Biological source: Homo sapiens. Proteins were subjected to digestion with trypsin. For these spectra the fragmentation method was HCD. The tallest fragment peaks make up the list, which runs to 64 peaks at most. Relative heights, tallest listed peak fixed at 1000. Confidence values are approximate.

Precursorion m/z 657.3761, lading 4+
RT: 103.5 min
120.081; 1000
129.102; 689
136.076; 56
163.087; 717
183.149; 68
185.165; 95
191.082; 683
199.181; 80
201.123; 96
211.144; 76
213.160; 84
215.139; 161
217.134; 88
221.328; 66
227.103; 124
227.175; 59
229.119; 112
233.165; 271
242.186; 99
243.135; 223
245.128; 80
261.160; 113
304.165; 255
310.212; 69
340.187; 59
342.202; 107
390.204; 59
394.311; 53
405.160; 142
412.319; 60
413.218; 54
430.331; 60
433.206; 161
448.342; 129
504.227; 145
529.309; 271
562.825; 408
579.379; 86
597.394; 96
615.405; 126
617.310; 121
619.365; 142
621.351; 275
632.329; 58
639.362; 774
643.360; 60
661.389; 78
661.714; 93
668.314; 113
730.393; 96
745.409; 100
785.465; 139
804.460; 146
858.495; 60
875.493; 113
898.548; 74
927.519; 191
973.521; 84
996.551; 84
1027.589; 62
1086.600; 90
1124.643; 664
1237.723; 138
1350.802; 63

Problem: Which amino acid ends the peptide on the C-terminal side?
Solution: The residue is lysine (K).

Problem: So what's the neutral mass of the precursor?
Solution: In daltons, 2625.475, from (m/z − 1.00728) × 4.

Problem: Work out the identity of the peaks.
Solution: y4+ (529.309), y6+ (785.465), y7+ (898.548), y8+ (1027.589), y9+ (1124.643), y9++ (562.825), y10+ (1237.723), y10++ (619.365), y11+ (1350.802), y15++ (927.519), b1+ (191.082), b2+ (304.165), b3+ (433.206), y1-H2O+ (129.102), a1+ (163.087), internal LP-CO (183.149), internal VI-CO (185.165), internal IL-CO (199.181), internal EV-CO (201.123), internal LP (211.144), internal VI (213.160), internal LE-CO (215.139), internal PF-CO (217.134), internal PE (227.103), internal IL (227.175), internal EV (229.119), internal IK (242.186), internal LE (243.135), internal PF (245.128), internal LPE (340.187), internal LEV (342.202), internal PFC[Carbamidomethyl] (405.160), internal PFC[Carbamidomethyl]V (504.227), internal PFC[Carbamidomethyl]VI (617.310), internal PFC[Carbamidomethyl]VIL (730.393), immonium F (120.081)

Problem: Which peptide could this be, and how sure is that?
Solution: [Carbamyl]-FLEVIKPFC[Carbamidomethyl]VILPEIQKPERK
Confidence in the match: near certain, 99%

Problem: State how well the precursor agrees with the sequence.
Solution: The calculated m/z equals 657.3752; accordingly, the error equals +1.4 ppm.

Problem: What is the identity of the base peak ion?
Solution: The signal at m/z 120.081 is annotated immonium F: the immonium ion of phenylalanine.

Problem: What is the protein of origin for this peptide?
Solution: Protein transport protein Sec61 subunit alpha isoform 1 (SEC61A1, P61619), residues 5 to 25.

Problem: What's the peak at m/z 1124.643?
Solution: The peak at m/z 1124.643 is the ion y9+, which here means the last 9 residues (PEIQKPERK), charge 1+.